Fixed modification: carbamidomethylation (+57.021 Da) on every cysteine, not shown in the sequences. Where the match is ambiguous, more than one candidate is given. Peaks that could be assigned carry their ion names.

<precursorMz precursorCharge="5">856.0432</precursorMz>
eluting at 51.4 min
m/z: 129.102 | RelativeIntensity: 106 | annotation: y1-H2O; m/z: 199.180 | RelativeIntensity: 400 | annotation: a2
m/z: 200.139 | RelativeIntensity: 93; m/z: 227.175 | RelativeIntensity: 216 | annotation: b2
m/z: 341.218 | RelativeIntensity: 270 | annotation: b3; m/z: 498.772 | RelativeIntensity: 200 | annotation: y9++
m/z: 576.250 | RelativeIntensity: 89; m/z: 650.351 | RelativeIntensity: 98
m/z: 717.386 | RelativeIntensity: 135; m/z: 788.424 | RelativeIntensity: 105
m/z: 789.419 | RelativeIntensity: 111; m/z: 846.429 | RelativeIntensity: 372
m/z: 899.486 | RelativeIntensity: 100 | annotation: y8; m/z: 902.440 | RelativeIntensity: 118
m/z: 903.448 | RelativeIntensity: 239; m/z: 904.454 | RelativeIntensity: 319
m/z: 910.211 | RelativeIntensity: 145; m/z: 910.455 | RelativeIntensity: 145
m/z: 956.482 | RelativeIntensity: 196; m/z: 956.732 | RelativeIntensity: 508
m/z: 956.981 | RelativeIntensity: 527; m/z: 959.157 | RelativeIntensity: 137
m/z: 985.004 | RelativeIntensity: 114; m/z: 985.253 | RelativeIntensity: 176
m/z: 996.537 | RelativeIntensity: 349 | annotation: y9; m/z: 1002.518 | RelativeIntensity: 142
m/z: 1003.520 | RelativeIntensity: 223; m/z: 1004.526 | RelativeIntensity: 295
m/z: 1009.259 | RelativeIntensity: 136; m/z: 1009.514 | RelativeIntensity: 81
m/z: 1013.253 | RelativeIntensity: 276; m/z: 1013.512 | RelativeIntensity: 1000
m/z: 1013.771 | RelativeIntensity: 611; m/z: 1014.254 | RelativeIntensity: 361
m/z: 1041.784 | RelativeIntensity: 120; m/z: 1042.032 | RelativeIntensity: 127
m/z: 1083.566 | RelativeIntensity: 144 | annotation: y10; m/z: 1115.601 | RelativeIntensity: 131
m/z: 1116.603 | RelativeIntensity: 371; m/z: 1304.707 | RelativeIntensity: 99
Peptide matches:
  LLNIWQERSVYGGEFIQQLKLSMEDSKSPPPKATEEK - about even, 60%
Observed mass: 4275.180 Da

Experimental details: In terms of species, the sample is from Homo sapiens. Digestion enzyme: trypsin. Fragmentation technique: HCD.